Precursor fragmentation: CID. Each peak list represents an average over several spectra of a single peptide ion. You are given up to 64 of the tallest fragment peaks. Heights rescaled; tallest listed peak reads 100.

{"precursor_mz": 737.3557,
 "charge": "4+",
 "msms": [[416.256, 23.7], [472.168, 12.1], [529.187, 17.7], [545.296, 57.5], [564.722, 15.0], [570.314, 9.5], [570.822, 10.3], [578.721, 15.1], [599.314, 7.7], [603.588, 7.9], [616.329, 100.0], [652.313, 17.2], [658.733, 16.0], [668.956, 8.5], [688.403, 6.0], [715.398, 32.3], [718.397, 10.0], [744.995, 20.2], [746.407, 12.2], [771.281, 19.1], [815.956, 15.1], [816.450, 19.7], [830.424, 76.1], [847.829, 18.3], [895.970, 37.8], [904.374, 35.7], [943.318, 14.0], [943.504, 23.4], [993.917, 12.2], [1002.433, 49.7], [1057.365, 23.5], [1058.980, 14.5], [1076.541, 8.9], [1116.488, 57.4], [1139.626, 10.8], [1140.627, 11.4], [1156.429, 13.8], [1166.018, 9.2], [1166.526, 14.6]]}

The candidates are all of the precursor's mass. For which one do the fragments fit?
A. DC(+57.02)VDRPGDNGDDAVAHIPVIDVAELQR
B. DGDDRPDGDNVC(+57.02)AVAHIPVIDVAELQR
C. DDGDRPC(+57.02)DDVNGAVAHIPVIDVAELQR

Choice B (DGDDRPDGDNVC(+57.02)AVAHIPVIDVAELQR). Matched b and y ion counts: 16 for A, 24 for B and 16 for C.

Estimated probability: 99%
Interpreted peaks: 416.26 -> y(3), 545.30 -> y(4), 616.33 -> y(5), 715.40 -> y(6), 830.42 -> y(7), 943.50 -> y(8), 1139.63 -> y(10), 570.31 -> y(10)²⁺, 815.96 -> y(15)²⁺, 895.97 -> y(16)²⁺, 771.28 -> b(7), 943.32 -> b(9), 472.17 -> b(9)²⁺, 1057.37 -> b(10), 529.19 -> b(10)²⁺, 1156.43 -> b(11), 578.72 -> b(11)²⁺, 658.73 -> b(12)²⁺, 847.83 -> b(16)²⁺, 904.37 -> b(17)²⁺, 1002.43 -> b(19)²⁺, 1058.98 -> b(20)²⁺, 1116.49 -> b(21)²⁺, 1166.02 -> b(22)²⁺, 993.92 -> b(19)-NH3²⁺, 570.82 -> y(10)²⁺ isotope, 816.45 -> y(15)²⁺ isotope, 1140.63 -> y(10) isotope, 1166.53 -> b(22)²⁺ isotope